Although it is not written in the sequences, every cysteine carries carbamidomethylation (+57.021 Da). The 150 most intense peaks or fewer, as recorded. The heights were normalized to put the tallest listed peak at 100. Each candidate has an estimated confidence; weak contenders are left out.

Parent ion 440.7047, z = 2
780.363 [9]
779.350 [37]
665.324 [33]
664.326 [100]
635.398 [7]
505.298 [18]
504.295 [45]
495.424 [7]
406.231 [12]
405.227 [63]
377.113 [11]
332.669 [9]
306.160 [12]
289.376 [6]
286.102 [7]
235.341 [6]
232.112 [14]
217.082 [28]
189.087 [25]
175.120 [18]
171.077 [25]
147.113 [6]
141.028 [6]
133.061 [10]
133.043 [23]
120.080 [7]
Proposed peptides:
1) TDCVVMR: 0.99
Mods: only the fixed ones | Calculated monoisotopic mass: 879.3943 Da | Error: +0.7 ppm | Intensity explained: 80% | Cleavages seen: 6 of 6 | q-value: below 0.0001
Fragment matches: y5 = 664.326, y3 = 405.227, y4 = 504.295, y6 = 779.350, y5 isotope = 665.324, b2 = 217.082, a2 = 189.087, imm. C(cam) = 133.043, y1 = 175.120, y4 isotope = 505.298, y2 = 306.160, y3 isotope = 406.231, b3 = 377.113, y5++ = 332.669

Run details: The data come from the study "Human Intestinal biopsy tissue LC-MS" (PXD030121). The sample was taken from Homo sapiens. Conditions of this sample: material: colon biopsy tissue; clinical group: severe ulcerative colitis; treatment: none (no infliximab history). Protease used: trypsin. Tandem mass spectra were obtained on Orbitrap Exploris 480 by means of HCD fragmentation.